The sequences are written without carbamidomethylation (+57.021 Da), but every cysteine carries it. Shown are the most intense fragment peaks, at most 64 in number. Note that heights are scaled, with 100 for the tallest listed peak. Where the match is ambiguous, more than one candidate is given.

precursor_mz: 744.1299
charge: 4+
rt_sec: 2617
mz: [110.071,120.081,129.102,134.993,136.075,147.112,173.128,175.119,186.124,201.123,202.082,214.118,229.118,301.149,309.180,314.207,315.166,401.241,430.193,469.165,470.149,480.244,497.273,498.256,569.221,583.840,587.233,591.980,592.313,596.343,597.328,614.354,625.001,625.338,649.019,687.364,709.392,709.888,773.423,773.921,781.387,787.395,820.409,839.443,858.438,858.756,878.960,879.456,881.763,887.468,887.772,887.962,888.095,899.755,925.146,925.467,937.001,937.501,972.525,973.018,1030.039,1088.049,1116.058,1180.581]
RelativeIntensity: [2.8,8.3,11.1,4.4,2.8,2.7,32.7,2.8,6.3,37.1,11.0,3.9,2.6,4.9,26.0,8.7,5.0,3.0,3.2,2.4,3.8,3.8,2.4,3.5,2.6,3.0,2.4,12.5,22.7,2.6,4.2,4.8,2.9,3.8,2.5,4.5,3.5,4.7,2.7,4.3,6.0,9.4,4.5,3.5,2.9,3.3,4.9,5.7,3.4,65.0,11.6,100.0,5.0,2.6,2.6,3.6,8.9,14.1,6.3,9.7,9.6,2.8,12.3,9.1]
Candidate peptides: {"SLLSNVEGDNAVPMQHN[+0.9840]NRPTQPLKGR": "low", "SLLSNVEGDN[+0.9840]AVPMQHNNRPTQPLKGR": "very low", "SLLSNVEGDNAVPMQ[+0.9840]HNNRPTQPLKGR": "very low", "SLLSNVEGDNAVPMQHNN[+0.9840]RPTQPLKGR": "very low"}
Protein: Carbonic anhydrase 1 (CA1, P00915)
Location: 229-255
Fragment ions, assuming the first: imm H (110.071) | a2 (173.128) | y1 (175.119) | KG internal (186.124) | b2 (201.123) | SN internal (202.082) | NV internal (214.118) | VE internal (229.118) | b3 (314.207) | LSN internal (315.166) | b4 (401.241) | SNVE internal (430.193) | b5-H2O (497.273) | b5-NH3 (498.256) | y10++ (583.840) | y15+++ (592.313) | b6-H2O (596.343) | b6-NH3 (597.328) | b6 (614.354) | y16+++ (625.338) | y17+++ (649.019) | y12++ (709.888) | y13++ (773.921) | y21+++ (787.395) | y22+++ (820.409) | y14++ (839.443) | y23+++ (858.438) | y15-H2O++ (878.960) | y15-NH3++ (879.456) | y15++ (887.962) | y25+++ (925.146) | y16++ (937.501) | y17++ (973.018) | y18++ (1030.039) | y20++ (1116.058) | y21++ (1180.581)

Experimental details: Sample from Homo sapiens. Digestion: trypsin. Fragmentation mode: HCD.